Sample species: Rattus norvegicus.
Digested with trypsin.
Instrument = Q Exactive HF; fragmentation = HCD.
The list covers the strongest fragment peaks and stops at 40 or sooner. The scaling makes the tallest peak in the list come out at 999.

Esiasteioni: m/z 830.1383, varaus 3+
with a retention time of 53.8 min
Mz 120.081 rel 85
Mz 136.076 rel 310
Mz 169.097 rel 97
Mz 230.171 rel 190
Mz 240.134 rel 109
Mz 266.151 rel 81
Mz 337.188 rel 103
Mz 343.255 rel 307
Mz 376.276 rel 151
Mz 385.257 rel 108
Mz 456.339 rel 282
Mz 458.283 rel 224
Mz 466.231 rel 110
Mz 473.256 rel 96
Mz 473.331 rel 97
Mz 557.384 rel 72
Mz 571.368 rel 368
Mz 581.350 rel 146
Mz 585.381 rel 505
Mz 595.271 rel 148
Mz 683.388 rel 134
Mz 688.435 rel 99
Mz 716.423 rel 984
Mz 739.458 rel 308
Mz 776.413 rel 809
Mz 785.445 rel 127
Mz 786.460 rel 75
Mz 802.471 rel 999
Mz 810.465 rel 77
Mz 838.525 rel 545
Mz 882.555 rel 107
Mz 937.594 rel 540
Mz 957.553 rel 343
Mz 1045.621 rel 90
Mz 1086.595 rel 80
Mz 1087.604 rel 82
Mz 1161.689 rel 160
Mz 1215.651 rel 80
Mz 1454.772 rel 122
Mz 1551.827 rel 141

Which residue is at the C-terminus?
That is arginine (R).

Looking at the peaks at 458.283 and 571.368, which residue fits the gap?
Measured gap 113.085 versus residue mass 113.084: a match to leucine or isoleucine (L/I).

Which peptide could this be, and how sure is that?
{"(tmt)-LDIPAVVPPAAEEPSFLQPLR": 0.99}

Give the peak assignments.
[(385.257, "y3+"), (957.553, "y8+"), (1086.595, "y9+"), (1215.651, "y10+"), (1454.772, "y13+"), (1551.827, "y14+"), (776.413, "y14++"), (343.255, "b1+"), (458.283, "b2+"), (571.368, "b3+"), (739.458, "b5+"), (838.525, "b6+"), (937.594, "b7+"), (169.097, "internal PA"), (240.134, "internal PAA"), (266.151, "internal PPA"), (337.188, "internal PPAA"), (466.231, "internal PPAAE"), (595.271, "internal PPAAEE"), (120.081, "imm. F"), (230.171, "intact tag"), (1087.604, "y9+ isotope")]

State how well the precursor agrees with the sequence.
Computed m/z 830.1386, giving -0.4 ppm error.

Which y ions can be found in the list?
y3, y8, y9, y10, y13 and y14.